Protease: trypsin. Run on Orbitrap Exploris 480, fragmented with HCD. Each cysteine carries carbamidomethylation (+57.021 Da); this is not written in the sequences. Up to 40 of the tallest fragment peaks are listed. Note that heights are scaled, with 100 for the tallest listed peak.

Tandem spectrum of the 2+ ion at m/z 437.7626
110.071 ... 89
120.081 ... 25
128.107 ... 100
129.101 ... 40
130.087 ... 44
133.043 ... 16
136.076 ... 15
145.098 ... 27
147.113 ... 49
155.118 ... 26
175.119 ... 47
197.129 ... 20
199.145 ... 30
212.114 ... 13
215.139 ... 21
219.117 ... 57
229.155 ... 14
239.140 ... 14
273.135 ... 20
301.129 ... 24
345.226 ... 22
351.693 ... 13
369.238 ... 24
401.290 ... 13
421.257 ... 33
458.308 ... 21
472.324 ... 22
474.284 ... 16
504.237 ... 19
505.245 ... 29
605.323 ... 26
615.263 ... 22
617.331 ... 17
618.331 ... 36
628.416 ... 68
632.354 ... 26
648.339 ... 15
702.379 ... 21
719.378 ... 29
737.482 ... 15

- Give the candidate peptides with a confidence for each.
  M(ox)VGLIIGR
P(correct): 0.99

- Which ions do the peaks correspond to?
  y1 (175.119); a2 (219.117); y3 (345.226); y4 (458.308); y6 (628.416)

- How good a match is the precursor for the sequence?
  The calculated m/z comes out at 437.7626, for an error of 0.0 ppm.

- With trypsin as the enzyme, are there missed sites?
  It has none.

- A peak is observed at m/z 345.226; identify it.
  The ion at m/z 345.226 is y3, corresponding to the last 3 residues (IGR), charge 1+.

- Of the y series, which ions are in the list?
  y1, y3, y4 and y6.